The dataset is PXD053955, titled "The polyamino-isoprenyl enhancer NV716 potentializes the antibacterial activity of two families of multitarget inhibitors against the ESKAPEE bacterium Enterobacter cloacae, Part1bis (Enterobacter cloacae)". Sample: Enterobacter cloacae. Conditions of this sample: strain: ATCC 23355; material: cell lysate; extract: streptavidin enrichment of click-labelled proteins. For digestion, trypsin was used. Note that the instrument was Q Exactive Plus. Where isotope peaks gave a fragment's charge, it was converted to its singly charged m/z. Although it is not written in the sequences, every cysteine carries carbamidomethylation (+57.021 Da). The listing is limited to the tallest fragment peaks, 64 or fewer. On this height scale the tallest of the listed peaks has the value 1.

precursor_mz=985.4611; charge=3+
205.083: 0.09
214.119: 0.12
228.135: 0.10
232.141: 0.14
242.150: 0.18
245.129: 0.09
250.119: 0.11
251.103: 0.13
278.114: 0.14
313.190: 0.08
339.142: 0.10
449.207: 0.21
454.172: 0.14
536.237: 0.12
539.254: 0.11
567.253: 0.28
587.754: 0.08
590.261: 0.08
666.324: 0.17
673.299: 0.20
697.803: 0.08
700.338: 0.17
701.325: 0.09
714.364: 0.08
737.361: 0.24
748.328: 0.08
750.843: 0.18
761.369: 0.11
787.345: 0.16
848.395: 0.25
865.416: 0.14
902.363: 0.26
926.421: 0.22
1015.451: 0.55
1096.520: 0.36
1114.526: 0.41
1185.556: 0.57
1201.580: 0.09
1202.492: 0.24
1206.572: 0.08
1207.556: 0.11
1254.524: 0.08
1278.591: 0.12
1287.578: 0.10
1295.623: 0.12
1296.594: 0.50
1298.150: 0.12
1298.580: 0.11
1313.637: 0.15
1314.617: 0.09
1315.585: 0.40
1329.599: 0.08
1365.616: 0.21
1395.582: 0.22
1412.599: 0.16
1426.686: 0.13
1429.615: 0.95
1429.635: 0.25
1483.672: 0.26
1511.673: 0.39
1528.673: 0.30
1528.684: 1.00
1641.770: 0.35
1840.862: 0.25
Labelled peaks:
205.083	y2 +DA
449.207	y4 +PF
536.237	y5 +S
673.299	y6 +H
787.345	y7 +N
902.363	y8 +D
1015.451	y9 +L
1114.526	y10 +V
1185.556	y11 +A
1313.637	y12 +Q
1426.686	y13 +I
251.103	b2 +YS
1202.492	b11
1315.585	b12 +L
1429.615	b13 +N
1528.673	b14 +V
1641.770	b15 +I
1840.862	b17 +QA
1096.520	y10-H2O
1295.623	y12-H2O
1296.594	y12-NH3
1412.599	b13-NH3
1511.673	b14-NH3
1201.580	b22-NH3²⁺
1287.578	a12
214.119	internal NV
228.135	internal LN
242.150	internal IQ
245.129	internal PF
313.190	internal IQA
339.142	internal NHS
454.172	internal DNHS
Potential peptides:
  YSTDNNNHQGALNVIQAVLDNHSPFDA	0.99
Modified residues: none | Elemental formula: C126H188N38O45 | Calculated monoisotopic mass: 2953.3591 Da | Precursor error: +0.8 ppm | Backbone bonds with an ion: 15 of 26 | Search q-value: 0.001 | Protein's organism: Enterobacter cloacae | Precursor neutral mass: 2953.361 Da | Stretches of unproven order: Y1-S2, T3-A11, P24-F25, D26-A27